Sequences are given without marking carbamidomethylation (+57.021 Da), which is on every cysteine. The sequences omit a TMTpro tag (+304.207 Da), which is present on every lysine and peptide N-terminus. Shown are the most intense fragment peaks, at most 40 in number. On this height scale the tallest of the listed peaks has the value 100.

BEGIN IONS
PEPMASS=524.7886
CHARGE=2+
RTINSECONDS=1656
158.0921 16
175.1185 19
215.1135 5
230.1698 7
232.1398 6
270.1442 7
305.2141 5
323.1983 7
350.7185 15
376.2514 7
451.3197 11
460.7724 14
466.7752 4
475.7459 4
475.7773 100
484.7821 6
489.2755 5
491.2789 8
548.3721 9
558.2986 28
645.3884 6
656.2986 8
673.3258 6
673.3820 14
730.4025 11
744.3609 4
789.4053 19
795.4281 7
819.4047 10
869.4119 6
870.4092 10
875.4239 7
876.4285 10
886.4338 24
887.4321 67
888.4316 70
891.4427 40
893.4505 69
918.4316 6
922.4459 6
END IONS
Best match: ADS(-18.01)IGSGR
Est. probability: 90%
Elemental formula: C37[13C]7H74N12[15N]2O15 | Backbone bonds with an ion: 7 of 7 | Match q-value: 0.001 | Source protein: Arf-GAP with GTPase, ANK repeat and PH domain-containing protein 1 (AGAP1, Q9UPQ3) | Location: 337-344 | Neutral mass: 1047.563 Da
Fragment ions: 175.1185: y1; 232.1398: y2; 489.2755: y5; 558.2986: y6; 673.3258: y7; 376.2514: b1; 491.2789: b2; 673.3820: b4; 730.4025: b5; 158.0921: y1-17; 215.1135: y2-17; 656.2986: y7-17; 645.3884: a4; 305.2141: intact tag

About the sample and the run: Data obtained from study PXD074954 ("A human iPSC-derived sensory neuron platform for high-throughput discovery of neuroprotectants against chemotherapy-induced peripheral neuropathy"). Origin (species): Homo sapiens. Peptides were generated by digestion with trypsin. MS/MS on Orbitrap Ascend, fragmentation by HCD.